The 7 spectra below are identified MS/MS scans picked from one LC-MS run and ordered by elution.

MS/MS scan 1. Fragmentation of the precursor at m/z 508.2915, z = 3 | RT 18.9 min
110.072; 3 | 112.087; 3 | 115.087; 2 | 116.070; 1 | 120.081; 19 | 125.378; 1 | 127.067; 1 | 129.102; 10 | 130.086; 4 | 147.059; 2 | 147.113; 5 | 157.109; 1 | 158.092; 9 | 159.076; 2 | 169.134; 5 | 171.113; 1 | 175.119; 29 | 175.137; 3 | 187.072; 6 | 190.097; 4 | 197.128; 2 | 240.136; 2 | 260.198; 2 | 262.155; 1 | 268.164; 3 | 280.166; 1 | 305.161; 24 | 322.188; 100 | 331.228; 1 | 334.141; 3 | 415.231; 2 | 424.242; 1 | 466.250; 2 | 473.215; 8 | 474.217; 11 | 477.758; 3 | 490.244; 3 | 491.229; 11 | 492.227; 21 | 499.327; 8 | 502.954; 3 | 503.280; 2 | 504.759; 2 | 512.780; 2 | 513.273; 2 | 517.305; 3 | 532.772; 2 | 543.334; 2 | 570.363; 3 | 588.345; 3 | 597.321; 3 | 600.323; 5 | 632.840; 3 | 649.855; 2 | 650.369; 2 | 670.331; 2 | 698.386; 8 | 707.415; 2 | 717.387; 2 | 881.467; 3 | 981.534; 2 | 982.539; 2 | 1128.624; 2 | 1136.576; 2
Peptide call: KPVAFVC[+71.0371]HAPAALK (prob. 90%)
Protein: ThiJ/PfpI domain-containing protein (Celly_2840, F0RBK7)
What each peak is: 110.072: Imm-H, 120.081: Imm-F, 129.102: y1-H2O, 130.086: y1-NH3, 147.113: y1, 260.198: y2, 331.228: y3, 499.327: y5, 512.780: b9++, 543.334: b5, 570.363: y6, 707.415: y7, 881.467: y8

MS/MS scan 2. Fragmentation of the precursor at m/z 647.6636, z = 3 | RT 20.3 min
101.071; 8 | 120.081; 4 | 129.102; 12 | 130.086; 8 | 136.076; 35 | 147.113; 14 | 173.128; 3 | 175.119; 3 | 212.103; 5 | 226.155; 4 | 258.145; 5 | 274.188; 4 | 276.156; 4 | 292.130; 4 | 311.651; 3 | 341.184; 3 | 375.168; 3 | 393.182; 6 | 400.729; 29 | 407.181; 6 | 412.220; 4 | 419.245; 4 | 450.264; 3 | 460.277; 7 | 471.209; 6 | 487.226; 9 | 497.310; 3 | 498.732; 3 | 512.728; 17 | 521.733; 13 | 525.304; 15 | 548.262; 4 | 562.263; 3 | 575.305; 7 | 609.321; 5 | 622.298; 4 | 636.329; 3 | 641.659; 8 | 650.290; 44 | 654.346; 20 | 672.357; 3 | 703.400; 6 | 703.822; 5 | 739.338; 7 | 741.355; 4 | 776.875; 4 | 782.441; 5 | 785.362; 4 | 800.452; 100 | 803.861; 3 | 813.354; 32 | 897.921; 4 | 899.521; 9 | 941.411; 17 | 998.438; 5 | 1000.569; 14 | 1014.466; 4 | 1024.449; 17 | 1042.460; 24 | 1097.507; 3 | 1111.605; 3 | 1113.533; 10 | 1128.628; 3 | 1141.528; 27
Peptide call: DRTNYYQTVPKDALEK (prob. 99%)
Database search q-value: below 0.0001
Protein: Peptidase M16 domain protein (Celly_2535, F0RIK8)
Stretches of unproven order: R2-N4
What each peak is: 101.071: Imm-Q, 129.102: y1-H2O, 130.086: y1-NH3, 136.076: Imm-Y, 147.113: y1, 226.155: int(PK), 258.145: y2-H2O, 276.156: y2, 292.130: int(YQ), 341.184: int(PKD), 400.729: y7++, 407.181: b6++, 412.220: int(PKDA), 450.264: y8++, 460.277: y4, 471.209: b7++, 487.226: b4, 512.728: b8-H2O++, 521.733: b8++, 525.304: int(PKDAL), 562.263: b9-H2O++, 575.305: y5, 609.321: y15+++, 622.298: a5, 641.659: precursor-H2O+++, 650.290: b5, 654.346: int(PKDALE), 703.400: y6, 741.355: b12++, 776.875: b13++, 782.441: y7-H2O, 785.362: a6, 800.452: y7, 813.354: b6, 899.521: y8, 941.411: b7, 1000.569: y9, 1014.466: a8, 1024.449: b8-H2O, 1042.460: b8, 1111.605: y10-NH3, 1113.533: a9, 1128.628: y10, 1141.528: b9

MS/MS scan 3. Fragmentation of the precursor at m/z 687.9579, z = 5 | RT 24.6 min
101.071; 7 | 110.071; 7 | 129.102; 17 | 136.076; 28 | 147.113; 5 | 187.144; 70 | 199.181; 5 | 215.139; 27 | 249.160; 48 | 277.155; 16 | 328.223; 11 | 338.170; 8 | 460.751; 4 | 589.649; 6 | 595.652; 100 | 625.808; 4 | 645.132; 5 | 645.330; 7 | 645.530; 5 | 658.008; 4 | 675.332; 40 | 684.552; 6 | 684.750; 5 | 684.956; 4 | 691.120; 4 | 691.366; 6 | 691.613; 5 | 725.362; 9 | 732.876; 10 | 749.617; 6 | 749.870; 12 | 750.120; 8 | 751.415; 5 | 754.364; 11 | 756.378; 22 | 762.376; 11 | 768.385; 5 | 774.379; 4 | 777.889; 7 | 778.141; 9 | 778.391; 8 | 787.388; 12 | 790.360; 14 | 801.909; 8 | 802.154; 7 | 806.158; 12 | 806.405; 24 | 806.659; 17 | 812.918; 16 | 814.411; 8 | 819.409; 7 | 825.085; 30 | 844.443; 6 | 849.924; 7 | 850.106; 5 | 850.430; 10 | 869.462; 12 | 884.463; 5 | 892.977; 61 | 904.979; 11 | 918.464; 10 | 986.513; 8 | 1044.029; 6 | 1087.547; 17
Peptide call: TILLHKENNAQSDYAIIHNTLQKDPTNSEK (prob. 90%)
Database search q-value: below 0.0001
Protein: DNA-directed RNA polymerase subunit beta (rpoB, F0RA30)
Stretches of unproven order: T1-I2, L4-Q11, H18-K23, P25-E29
What each peak is: 101.071: Imm-Q, 110.071: Imm-H, 129.102: y1-H2O, 136.076: Imm-Y, 147.113: y1, 187.144: a2, 215.139: b2, 328.223: b3, 338.170: y6++, 645.132: y28^5, 645.330: y28^5 M+1, 645.530: y28^5 M+2, 658.008: y17+++, 675.332: y6, 684.552: precursor-NH3^5, 684.750: precursor-NH3^5 M+1, 684.956: precursor-NH3^5 M+2, 725.362: y19+++, 732.876: b13++, 756.378: y13++, 790.360: y7, 812.918: y14++, 814.411: b14++, 849.924: b15++, 850.430: b15++ M+1, 869.462: y15++, 904.979: y16++, 986.513: y17++, 1044.029: y18++, 1087.547: y19++

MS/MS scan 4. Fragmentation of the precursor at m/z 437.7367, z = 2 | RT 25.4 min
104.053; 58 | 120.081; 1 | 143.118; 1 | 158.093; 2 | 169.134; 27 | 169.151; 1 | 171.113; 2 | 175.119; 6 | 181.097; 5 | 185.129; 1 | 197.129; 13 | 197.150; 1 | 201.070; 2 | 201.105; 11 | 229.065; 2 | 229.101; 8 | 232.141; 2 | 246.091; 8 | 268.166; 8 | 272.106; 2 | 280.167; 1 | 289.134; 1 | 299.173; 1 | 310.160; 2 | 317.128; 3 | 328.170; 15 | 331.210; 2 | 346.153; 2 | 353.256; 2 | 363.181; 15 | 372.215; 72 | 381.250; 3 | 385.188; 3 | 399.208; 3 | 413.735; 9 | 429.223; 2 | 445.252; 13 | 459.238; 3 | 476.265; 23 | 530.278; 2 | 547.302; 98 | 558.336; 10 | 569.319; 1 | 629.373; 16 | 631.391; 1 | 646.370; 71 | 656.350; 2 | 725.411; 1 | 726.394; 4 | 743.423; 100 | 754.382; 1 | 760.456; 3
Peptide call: MPVALGMR (prob. 99%)
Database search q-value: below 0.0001
Protein: Ferrochelatase (hemH, F0R9N5)
Stretches of unproven order: G6-M7
What each peak is: 104.053: Imm-M, 143.118: int(VA-CO), 158.093: y1-NH3, 169.134: int(PV-CO), 171.113: int(VA), 175.119: y1, 185.129: int(AL), 197.129: int(PV), 201.105: a2, 229.101: b2, 268.166: int(PVA), 289.134: y2-NH3, 310.160: b3-H2O, 328.170: b3, 346.153: y3-NH3, 363.181: y3, 372.215: y7++, 381.250: int(PVAL), 399.208: b4, 429.223: precursor-NH3++, 459.238: y4-NH3, 476.265: y4, 530.278: y5-NH3, 547.302: y5, 646.370: y6, 726.394: y7-NH3, 743.423: y7

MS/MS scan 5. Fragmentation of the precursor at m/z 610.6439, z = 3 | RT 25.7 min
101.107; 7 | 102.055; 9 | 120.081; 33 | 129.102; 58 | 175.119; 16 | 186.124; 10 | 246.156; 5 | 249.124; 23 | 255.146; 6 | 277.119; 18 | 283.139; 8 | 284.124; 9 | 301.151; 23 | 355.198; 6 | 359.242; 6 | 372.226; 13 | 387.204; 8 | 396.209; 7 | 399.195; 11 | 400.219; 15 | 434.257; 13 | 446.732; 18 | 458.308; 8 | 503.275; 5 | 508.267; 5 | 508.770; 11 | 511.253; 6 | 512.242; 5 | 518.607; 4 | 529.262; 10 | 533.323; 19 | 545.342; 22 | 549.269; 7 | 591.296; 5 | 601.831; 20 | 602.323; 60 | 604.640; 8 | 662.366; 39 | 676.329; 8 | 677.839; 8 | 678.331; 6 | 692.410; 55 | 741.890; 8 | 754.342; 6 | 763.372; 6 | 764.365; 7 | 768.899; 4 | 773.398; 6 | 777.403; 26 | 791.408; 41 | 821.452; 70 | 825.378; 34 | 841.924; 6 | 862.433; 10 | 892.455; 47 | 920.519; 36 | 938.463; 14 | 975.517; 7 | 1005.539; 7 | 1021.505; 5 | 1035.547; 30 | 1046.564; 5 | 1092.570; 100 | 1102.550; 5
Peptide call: FEAKDYALTEEVMRK (prob. 99%)
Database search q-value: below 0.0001
Protein: Butyryl-CoA dehydrogenase (Celly_2543, F0RIL6)
Stretches of unproven order: D5-Y6, R14-K15
What each peak is: 101.107: Imm-K, 102.055: Imm-E, 120.081: Imm-F, 129.102: y1-H2O, 249.124: a2, 277.119: b2, 387.204: y6-H2O++, 396.209: y6++, 434.257: y3, 446.732: y7++, 503.275: y8++, 511.253: b9-H2O++, 518.607: y13+++, 533.323: y4, 604.640: precursor-H2O+++, 662.366: y5, 677.839: y11++, 741.890: y12++, 754.342: b6, 764.365: b13++, 768.899: y13-NH3++, 773.398: y6-H2O, 777.403: y13++, 791.408: y6, 825.378: b7, 841.924: y14++, 892.455: y7, 938.463: b8, 1005.539: y8, 1021.505: b9-H2O
Apparently also in the isolation window: KGDVEFSVLAR (2+), giving 175.119: y1, 186.124: b2, 246.156: y2, 301.151: b3, 359.242: y3, 400.219: b4, 458.308: y4, 529.262: b5, 545.342: y5, 676.329: b6, 692.410: y6, 821.452: y7, 862.433: b8, 920.519: y8, 975.517: b9, 1035.547: y9, 1092.570: y10

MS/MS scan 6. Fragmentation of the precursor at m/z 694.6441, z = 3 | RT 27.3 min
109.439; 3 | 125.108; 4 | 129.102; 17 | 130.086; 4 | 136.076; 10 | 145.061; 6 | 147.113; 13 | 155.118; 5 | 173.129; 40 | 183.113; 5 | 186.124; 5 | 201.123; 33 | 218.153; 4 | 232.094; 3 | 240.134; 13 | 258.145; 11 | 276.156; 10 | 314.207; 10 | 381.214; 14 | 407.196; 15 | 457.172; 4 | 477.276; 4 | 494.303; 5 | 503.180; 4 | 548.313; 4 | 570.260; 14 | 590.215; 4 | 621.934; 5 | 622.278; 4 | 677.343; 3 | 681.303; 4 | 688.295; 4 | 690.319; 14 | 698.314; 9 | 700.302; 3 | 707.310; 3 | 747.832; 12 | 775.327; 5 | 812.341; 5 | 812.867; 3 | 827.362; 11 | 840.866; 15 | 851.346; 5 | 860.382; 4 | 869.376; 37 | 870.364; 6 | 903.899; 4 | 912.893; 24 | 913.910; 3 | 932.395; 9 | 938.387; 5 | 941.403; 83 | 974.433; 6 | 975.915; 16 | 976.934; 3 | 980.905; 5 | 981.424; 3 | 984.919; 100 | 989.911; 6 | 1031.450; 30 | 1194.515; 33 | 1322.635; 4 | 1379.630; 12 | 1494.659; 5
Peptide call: LSGSGGEDGKYGFEQYMEK (prob. 99%)
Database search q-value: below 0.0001
Protein: Lactaldehyde dehydrogenase (Celly_0411, F0RIC0)
Stretches of unproven order: G6-E7, G9-K10
What each peak is: 129.102: y1-H2O, 130.086: y1-NH3, 136.076: Imm-Y, 145.061: int(SG), 147.113: y1, 173.129: a2, 183.113: b2-H2O, 186.124: int(GK), 201.123: b2, 232.094: int(SGS), 240.134: b3-H2O, 258.145: b3, 276.156: y2, 407.196: y3, 570.260: y4, 690.319: y11++, 698.314: y5, 747.832: y12++, 827.362: y6, 840.866: y14++, 869.376: y15++, 912.893: y16++, 932.395: y17-H2O++, 941.403: y17++, 974.433: y7, 975.915: y18-H2O++, 984.919: y18++, 1031.450: y8, 1194.515: y9, 1379.630: y11, 1494.659: y12

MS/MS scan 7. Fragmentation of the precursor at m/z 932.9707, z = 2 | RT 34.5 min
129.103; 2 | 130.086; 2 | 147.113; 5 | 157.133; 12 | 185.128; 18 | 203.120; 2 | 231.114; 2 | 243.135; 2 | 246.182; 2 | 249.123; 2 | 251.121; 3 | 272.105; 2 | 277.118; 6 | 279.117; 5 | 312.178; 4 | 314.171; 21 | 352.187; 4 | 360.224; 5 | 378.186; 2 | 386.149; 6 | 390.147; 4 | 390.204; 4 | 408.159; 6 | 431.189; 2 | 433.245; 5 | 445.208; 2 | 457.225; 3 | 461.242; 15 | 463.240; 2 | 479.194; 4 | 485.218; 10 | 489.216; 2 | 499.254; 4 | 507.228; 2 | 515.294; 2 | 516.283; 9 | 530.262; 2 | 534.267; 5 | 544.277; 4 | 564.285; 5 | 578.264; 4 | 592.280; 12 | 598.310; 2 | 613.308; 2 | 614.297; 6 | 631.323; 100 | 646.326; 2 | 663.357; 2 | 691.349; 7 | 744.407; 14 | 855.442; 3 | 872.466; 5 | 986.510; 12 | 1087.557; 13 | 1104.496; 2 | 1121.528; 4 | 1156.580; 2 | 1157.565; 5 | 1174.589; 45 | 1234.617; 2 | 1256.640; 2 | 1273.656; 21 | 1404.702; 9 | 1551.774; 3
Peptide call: ALEFMVSTNQLPC[+71.0371]NVK (prob. 90%)
Protein: Beta-Ala-His dipeptidase (Celly_1612, F0RA92)
What each peak is: 129.103: y1-H2O, 130.086: y1-NH3, 147.113: y1, 157.133: a2, 185.128: b2, 203.120: int(MV-CO), 231.114: int(MV), 243.135: int(LE), 246.182: y2, 249.123: int(EF-CO), 251.121: int(FM-CO), 272.105: int(PC[+71.0371]), 277.118: int(EF), 279.117: int(FM), 314.171: b3, 360.224: y3, 378.186: int(FMV), 386.149: int(PC[+71.0371]N), 390.147: int(EFM-H2O), 390.204: int(LEF), 408.159: int(EFM), 431.189: int(STNQ), 433.245: a4, 461.242: b4, 485.218: int(PC[+71.0371]NV), 507.228: int(EFMV), 534.267: y4, 544.277: y9++, 564.285: a5, 592.280: b5, 614.297: y5-NH3, 631.323: y5, 663.357: a6, 691.349: b6, 744.407: y6, 855.442: y7-NH3, 872.466: y7, 986.510: y8, 1087.557: y9, 1104.496: b10-NH3, 1121.528: b10, 1156.580: y10-H2O, 1157.565: y10-NH3, 1174.589: y10, 1234.617: b11, 1256.640: y11-NH3, 1273.656: y11, 1404.702: y12, 1551.774: y13

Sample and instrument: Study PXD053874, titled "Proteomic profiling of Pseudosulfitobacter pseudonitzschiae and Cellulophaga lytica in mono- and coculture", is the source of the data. Organisms in this study: Cellulophaga lytica and Pseudosulfitobacter pseudonitzschiae. The peptides result from digestion with trypsin. Fragment spectra were generated by HCD and measured on Orbitrap Exploris 480.